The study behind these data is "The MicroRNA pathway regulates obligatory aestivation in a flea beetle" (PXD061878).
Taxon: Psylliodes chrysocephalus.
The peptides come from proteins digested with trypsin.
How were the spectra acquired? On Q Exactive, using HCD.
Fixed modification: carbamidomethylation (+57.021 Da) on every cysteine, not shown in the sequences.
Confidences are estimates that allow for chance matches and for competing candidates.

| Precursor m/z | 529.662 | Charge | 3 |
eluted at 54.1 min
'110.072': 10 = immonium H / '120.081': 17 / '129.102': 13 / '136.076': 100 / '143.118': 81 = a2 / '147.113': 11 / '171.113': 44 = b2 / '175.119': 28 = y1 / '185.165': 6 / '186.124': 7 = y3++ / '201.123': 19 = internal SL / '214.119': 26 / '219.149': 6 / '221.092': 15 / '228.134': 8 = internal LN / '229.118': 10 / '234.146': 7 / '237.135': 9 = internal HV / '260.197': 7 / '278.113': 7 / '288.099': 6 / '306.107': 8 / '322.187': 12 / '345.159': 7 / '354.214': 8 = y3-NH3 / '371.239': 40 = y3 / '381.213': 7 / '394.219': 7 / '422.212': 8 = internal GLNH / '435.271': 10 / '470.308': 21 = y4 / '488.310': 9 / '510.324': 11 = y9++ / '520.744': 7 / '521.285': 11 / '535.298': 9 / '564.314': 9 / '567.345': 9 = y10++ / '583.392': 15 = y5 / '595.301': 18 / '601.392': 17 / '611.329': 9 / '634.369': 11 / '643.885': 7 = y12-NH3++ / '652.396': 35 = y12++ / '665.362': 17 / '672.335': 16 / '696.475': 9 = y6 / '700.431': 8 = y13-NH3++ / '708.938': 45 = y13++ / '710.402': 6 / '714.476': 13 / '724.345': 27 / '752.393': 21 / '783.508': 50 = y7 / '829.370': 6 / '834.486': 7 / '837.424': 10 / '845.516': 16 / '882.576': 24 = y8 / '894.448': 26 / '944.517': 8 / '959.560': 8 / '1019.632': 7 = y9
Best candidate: AVIGLNHVSLIVPVR
ID confidence: 0.99
Alternative assignments: nothing close
Elemental formula: C73H127N21O18 | Theoretical neutral mass: 1585.9668 Da | Explained intensity: 47% | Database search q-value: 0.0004 | Protein match: Regucalcin (PSYICH_LOCUS5830, A0A9P0G9P1) | Position in protein: 77-91 | Precursor neutral mass: 1585.964 Da | Residues whose order the peaks leave open: A1-V2, G4-L5, P13-V14
Further peaks fit a co-eluting peptide: VNMLIVELK/2 at m/z 529.82, with y1 (147.113), b2 (214.119), y2 (260.197), b3 (345.159), y4 (488.310), y5 (601.392), y6 (714.476), y7 (845.516), y8 (959.560)